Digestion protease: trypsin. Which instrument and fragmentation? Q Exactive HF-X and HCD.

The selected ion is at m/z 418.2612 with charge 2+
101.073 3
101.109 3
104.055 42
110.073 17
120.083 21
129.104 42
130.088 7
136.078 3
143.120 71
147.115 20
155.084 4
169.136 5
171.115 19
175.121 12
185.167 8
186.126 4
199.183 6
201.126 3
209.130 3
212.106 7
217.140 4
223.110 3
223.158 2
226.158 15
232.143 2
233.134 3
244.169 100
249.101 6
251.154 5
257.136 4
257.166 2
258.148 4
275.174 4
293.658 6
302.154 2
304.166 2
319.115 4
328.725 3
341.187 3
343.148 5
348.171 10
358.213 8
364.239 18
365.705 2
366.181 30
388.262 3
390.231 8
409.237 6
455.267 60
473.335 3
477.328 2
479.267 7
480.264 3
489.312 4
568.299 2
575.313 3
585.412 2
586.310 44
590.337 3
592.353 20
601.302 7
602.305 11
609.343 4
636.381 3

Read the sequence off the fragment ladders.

The precursor at m/z 418.2612 with charge 2+ has a neutral mass of 834.508 Da.

y-ion ladder, read starting at the C-terminus, from H2O plus a proton (19.018):
y1 147.115: +128.097 = K
y2 244.169: +97.054 = P
y 609.343: +365.174 = a gap of unknown composition
How far from the last y ion to MH+? 226.17 = a gap consistent with L/I + L/I

b ladder (N-terminus first), start = proton (1.007):
b 364.239: +363.232 = a gap of unknown composition
b 477.328: +113.089 = L/I
b 592.353: +115.025 = D
What remains between the final b ion and the whole peptide (MH+, less water)? 225.15 = a gap consistent with K + P

From b 364.239, y 609.343 and the neutral mass: 137.06 = H

Combined: <226.17>HLDPK. These steps give only the mass of each gap. L is written for L/I.

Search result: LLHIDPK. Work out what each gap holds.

226.17 Da is LL, whose residues add up to 226.168.
The peptide's calculated mass is 834.496 Da.

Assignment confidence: 85%
Ion assignments:
147.115	y1
244.169	y2
609.343	y5
364.239	b3
477.328	b4
592.353	b5
129.104	y1-H2O
130.088	y1-NH3
226.158	y2-H2O
341.187	y3-H2O
199.183	a2
366.181	int. HID
479.267	int. LHID
101.109	immonium K
110.073	immonium H